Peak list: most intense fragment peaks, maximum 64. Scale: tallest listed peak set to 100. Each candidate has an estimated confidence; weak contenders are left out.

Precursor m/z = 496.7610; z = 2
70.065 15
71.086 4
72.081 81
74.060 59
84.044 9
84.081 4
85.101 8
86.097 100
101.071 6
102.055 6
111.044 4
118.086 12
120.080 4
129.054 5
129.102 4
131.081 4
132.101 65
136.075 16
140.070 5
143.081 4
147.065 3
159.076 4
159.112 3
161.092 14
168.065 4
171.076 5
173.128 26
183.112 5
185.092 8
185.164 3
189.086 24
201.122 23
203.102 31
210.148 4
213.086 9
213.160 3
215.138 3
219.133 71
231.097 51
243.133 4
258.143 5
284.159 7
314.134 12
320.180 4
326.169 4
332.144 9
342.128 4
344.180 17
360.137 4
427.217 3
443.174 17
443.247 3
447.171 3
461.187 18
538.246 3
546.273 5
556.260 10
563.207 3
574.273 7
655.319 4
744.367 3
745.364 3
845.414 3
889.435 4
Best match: TETEIVTSL
Confidence in the match: 0.99
Modifications: none; Monoisotopic mass: 991.5074 Da; Mass error: +0.1 ppm; Backbone bonds with an ion: 7 of 8; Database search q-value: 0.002; Species: Homo sapiens; Order not shown by the fragments: T1-E2
Annotation: 86.097 [imm. L/I]; 72.081 [imm. V]; 219.133 [y2]; 132.101 [y1]; 74.060 [a1]; 231.097 [b2]; 203.102 [a2]; 189.086 [internal TS]; 201.122 [y2-H2O]; 461.187 [b4]; 344.180 [internal TEI]; 443.174 [b4-H2O]; 161.092 [internal TS-CO]; 314.134 [b3-H2O]; 556.260 [b5-H2O]; 332.144 [b3]; 84.044 [imm. E-H2O]; 213.086 [b2-H2O]; 574.273 [b5]; 102.055 [imm. E]; 546.273 [a5]; 171.076 [internal TS-H2O]; 243.133 [internal EI]; 320.180 [y3]; 360.137 [internal ETE]; 342.128 [internal ETE-H2O]; 326.169 [internal TEI-H2O]; 443.247 [internal TEIV]; 215.138 [internal EI-CO]; 213.160 [internal IV]; 185.164 [internal IV-CO]

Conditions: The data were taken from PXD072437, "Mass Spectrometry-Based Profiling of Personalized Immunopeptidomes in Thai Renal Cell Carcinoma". The sample was prepared from Homo sapiens. Recorded for this sample: material: kidney tumour tissue; clinical group: renal cell carcinoma; extract: HLA class I immunopeptides (W6/32 immunoprecipitation); fraction: 3. The experiment did not involve protease digestion of the sample. MS instrument: Q Exactive HF.